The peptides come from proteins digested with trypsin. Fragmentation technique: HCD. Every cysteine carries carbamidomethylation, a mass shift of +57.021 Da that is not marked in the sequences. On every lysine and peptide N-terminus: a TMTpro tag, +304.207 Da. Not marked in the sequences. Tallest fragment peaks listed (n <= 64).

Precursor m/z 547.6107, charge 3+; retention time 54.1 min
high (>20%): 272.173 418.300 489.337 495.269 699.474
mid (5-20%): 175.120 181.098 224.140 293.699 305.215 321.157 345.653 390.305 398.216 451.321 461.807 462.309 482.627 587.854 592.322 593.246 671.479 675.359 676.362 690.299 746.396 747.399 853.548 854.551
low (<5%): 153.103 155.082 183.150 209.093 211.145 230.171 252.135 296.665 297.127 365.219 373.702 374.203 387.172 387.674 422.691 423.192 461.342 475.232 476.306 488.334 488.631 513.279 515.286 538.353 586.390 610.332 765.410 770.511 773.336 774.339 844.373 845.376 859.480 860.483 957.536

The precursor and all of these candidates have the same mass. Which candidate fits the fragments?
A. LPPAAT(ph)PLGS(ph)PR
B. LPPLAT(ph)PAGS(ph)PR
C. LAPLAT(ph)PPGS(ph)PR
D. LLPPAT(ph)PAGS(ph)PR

Candidate C, LAPLAT(ph)PPGS(ph)PR. How many b and y ions does each candidate match? 3 for A, 3 for B, 11 for C and 3 for D.

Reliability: 0.99
Labelled peaks: 155.082 is PG internal, 175.120 is y1+, 183.150 is PL-CO internal, 211.145 is PL internal, 252.135 is PPG internal, 272.173 is y2+, 296.665 is y6-H3PO4++, 297.127 is y5++, 305.215 is tag ion, 345.653 is y6++, 387.172 is y7-H3PO4++, 390.305 is a1+, 398.216 is y4-H3PO4+, 418.300 is b1+, 422.691 is y8-H3PO4++, 461.342 is a2+, 489.337 is b2+, 495.269 is y5-H3PO4+, 586.390 is b3+, 592.322 is y6-H3PO4+, 593.246 is y5+, 671.479 is a4+, 690.299 is y6+, 699.474 is b4+, 770.511 is b5+, 773.336 is y7-H3PO4+, 844.373 is y8-H3PO4+, 853.548 is b6-H3PO4+